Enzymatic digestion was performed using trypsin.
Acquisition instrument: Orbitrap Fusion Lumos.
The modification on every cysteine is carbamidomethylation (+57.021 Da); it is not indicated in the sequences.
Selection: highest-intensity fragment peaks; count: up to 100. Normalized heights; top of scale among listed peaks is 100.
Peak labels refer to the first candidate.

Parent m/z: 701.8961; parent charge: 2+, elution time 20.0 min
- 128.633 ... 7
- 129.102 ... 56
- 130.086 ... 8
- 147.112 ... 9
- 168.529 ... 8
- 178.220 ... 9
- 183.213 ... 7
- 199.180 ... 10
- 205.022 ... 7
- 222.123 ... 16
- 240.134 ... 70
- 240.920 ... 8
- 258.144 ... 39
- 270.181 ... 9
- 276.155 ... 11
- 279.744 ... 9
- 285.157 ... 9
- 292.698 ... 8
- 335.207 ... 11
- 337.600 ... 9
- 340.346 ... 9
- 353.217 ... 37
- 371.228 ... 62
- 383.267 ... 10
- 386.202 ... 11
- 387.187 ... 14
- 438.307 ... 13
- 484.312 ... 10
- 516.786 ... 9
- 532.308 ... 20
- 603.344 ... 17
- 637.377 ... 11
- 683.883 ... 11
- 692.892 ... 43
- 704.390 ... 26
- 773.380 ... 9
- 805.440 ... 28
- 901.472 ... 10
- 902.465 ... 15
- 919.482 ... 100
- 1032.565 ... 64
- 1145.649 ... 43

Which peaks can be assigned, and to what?
- y(1)-H2O, 129.102
- y(1)-NH3, 130.086
- y(1), 147.112
- b(2)-H2O, 240.134
- b(2), 258.144
- y(2), 276.155
- b(3)-H2O, 353.217
- b(3), 371.228
- y(3)-H2O, 386.202
- y(3)-NH3, 387.187
- b(4), 484.312
- y(9)²⁺, 516.786
- y(4), 532.308
- y(5), 603.344
- y(11)²⁺, 637.377
- precursor-H2O²⁺, 692.892
- y(6), 704.390
- y(7), 805.440
- y(8)-H2O, 901.472
- y(8), 919.482
- y(9), 1032.565
- y(10), 1145.649

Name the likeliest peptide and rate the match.
EKLINTTAKQEK (almost certain)

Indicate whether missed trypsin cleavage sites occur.
Cleavage did not occur after K2 and K9; the total is 2.

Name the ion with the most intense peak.
m/z 919.482 is y(8): the last 8 residues (NTTAKQEK), charge 1+.

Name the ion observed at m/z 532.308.
The peak at m/z 532.308 comes from y(4), that is, the last 4 residues (KQEK), charge 1+.